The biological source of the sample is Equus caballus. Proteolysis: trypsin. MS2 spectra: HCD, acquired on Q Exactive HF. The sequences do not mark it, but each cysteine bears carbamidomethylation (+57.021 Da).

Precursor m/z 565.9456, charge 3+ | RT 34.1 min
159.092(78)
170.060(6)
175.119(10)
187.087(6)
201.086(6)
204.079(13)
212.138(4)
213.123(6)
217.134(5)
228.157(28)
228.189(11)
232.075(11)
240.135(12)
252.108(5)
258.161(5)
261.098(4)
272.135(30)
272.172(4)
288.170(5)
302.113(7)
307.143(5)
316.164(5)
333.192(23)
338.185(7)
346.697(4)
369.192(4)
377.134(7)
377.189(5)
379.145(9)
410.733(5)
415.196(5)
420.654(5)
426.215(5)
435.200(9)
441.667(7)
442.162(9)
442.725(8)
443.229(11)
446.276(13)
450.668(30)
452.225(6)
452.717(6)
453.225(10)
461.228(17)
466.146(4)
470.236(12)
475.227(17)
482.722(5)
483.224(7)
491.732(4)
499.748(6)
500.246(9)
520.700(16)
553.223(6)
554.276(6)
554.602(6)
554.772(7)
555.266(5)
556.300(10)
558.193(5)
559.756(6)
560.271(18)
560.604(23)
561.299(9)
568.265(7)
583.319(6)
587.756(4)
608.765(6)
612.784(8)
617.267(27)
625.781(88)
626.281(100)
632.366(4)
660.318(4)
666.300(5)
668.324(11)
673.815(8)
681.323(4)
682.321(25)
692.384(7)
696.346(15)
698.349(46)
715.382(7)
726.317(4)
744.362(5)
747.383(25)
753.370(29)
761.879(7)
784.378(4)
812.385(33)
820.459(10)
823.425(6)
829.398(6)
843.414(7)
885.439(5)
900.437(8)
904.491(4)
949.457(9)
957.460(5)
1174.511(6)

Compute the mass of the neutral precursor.
Neutral mass: 1694.815 Da; formula: (m/z − 1.00728) × 3.

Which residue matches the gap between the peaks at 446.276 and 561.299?
The interval measures 115.023 and matches aspartate (D), residue mass 115.027.

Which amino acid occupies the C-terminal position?
K (lysine).

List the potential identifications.
RDPTLDNHWDLWK
ID confidence: 99%

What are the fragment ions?
626.28 b10++ iso1, 625.78 b10++, 159.09 imm(W), 698.35 b6, 812.39 b7, 272.14 b2, 617.27 b10-NH3++, 682.32 b11++, 747.38 y5, 560.60 p-NH3+++ iso1, 333.19 y2, 560.27 p-NH3+++, 475.23 b8++, 446.28 y3, 470.24 b4, 561.30 y4, 949.46 b8, 673.82 b11-NH3++, 442.73 y6++, 302.11 int. WD, 568.27 b9++, 499.75 y7++, 452.23 b4-H2O, 559.76 b9-NH3++, 583.32 b5, 316.16 y2-NH3, 415.20 int. WDL, 252.11 int. NH, 681.32 b6-NH3, 369.19 b3

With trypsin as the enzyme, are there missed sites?
1 skipped, after R1.

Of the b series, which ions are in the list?
b2, b3, b4, b5, b6, b7, b8, b9, b10 and b11.

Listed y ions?
y2, y3, y4, y5, y6 and y7.

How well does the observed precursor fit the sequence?
We calculate m/z 565.9461, so the error is -0.9 ppm.